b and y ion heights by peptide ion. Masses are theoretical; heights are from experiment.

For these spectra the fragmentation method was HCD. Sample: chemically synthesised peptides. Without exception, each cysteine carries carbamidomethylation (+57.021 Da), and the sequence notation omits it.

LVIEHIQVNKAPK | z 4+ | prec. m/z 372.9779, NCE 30
147.11|35 = y1
213.16|27 = b2
244.17|100 = y2
279.17|3 = y5^2
315.20|31 = y3
345.54|10 = y9^3
388.56|4 = y10^3
426.25|20 = y11^3
443.30|12 = y4
449.28|9 = y8^2
459.27|7 = y12^3
517.81|53 = y9^2
557.34|22 = y5
582.33|47 = y10^2
592.35|8 = b5
638.87|42 = y11^2
656.41|18 = y6
784.47|26 = y7
897.55|20 = y8
1034.61|3 = y9

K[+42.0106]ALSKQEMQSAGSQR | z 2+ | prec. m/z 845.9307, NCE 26
242.15|51 = b2
355.23|64 = b3
442.27|14 = b4
447.23|17 = y4
605.30|41 = y6
625.30|12 = y11^2
668.82|22 = y12^2
698.42|18 = b6
725.36|83 = y13^2
733.36|20 = y7
760.88|38 = y14^2
827.46|16 = b7
864.40|46 = y8
958.50|15 = b8
993.44|51 = y9
1121.50|100 = y10
1249.60|46 = y11
1336.63|56 = y12

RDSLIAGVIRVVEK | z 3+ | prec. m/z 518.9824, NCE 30
147.11|31 = y1
276.16|12 = y2
450.29|6 = y8^2
472.25|38 = b4
485.81|12 = y9^2
541.33|12 = b10^2
585.34|25 = b5
590.86|12 = b11^2
640.40|44 = b12^2
656.37|6 = b6
704.92|100 = b13^2
713.39|19 = b7
743.48|12 = y6
899.57|19 = y8
970.60|12 = y9

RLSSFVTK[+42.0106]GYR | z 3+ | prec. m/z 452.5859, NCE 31
175.12|12 = y1
283.16|7 = y4^2
333.68|9 = y5^2
338.18|6 = y2
395.20|62 = y3
444.26|36 = b4
565.31|46 = y4
591.32|99 = b5
666.36|100 = y5
690.39|20 = b6
765.43|14 = y6
791.44|9 = b7

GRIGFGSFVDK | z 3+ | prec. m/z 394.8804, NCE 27
147.11|43 = y1
214.13|15 = b2
254.64|21 = y4^2
262.14|75 = y2
266.16|3 = b5^2
294.67|4 = b6^2
298.16|8 = y5^2
327.21|8 = b3
338.18|5 = b7^2
361.21|100 = y3
384.24|72 = b4
508.28|78 = y4
531.30|48 = b5
588.33|67 = b6
595.31|39 = y5
652.33|68 = y6
675.36|36 = b7
799.40|4 = y7
822.43|10 = b8

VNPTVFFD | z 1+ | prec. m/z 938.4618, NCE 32
214.12|100 = b2
281.11|33 = y2
311.17|14 = b3
412.22|42 = b4
428.18|14 = y3
511.29|22 = b5
658.36|14 = b6
725.35|56 = y6
805.42|8 = b7

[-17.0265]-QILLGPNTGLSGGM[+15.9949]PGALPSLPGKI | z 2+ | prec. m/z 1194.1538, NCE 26
260.20|4 = y2
317.22|2 = y3
338.21|3 = b3
414.27|100 = y4
451.29|3 = b4
508.31|2 = b5
527.36|5 = y5
614.39|2 = y6
711.44|95 = y7
820.46|11 = b8
824.52|12 = y8
877.48|4 = b9
940.50|13 = y20^2
969.01|17 = y21^2
990.56|8 = b10
1025.55|6 = y22^2
1049.64|36 = y11
1077.59|2 = b11
1082.10|2 = y23^2
1191.64|4 = b13
1253.69|4 = y13
1310.71|10 = y14
1338.67|6 = b14
1397.75|15 = y15
1510.83|4 = y16
1563.78|2 = b17
1567.85|6 = y17
1676.87|3 = b18

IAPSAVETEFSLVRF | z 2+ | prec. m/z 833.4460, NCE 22
185.13|3 = b2
322.19|6 = y2
421.26|2 = y3
440.25|3 = b5
534.34|2 = y4
539.32|4 = b6
621.37|3 = y5
668.36|2 = b7
741.39|100 = y13^2
750.91|6 = b14^2
768.44|3 = y6
776.90|5 = y14^2
897.48|2 = y7
898.45|1 = b9
998.53|3 = y8
1127.57|5 = y9
1226.64|3 = y10
1481.76|2 = y13

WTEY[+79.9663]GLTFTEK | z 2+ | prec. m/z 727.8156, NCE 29
147.11|32 = y1
276.16|29 = y2
288.13|42 = b2
377.20|75 = y3
524.27|74 = y4
584.25|5 = y9^2
625.32|91 = y5
634.78|36 = y10^2
738.40|17 = y6
795.42|77 = y7
1038.45|100 = y8
1167.50|92 = y9
1268.54|90 = y10

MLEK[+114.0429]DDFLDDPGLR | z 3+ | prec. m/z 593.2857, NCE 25
175.12|5 = y1
221.64|14 = y4^2
245.13|22 = b2
279.16|4 = y5^2
345.22|3 = y3
374.17|8 = b3
393.21|7 = y7^2
442.28|100 = y4
497.22|7 = b7^2
553.76|6 = b8^2
557.30|25 = y5
611.28|4 = b9^2
616.31|2 = b4
668.79|3 = b10^2
672.33|82 = y6
702.84|13 = y11^2
767.36|38 = y12^2
785.42|30 = y7
823.90|26 = y13^2
846.37|7 = b6
932.48|4 = y8
993.43|32 = b7
1047.51|3 = y9
1106.52|3 = b8
1162.54|5 = y10
1221.55|2 = b9
1336.57|2 = b10

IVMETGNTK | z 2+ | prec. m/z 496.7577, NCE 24
213.16|40 = b2
344.20|3 = b3
390.68|11 = y7^2
419.22|3 = y4
440.22|3 = y8^2
473.24|1 = b4
520.27|9 = y5
631.31|1 = b6
649.32|16 = y6
780.36|100 = y7
879.42|12 = y8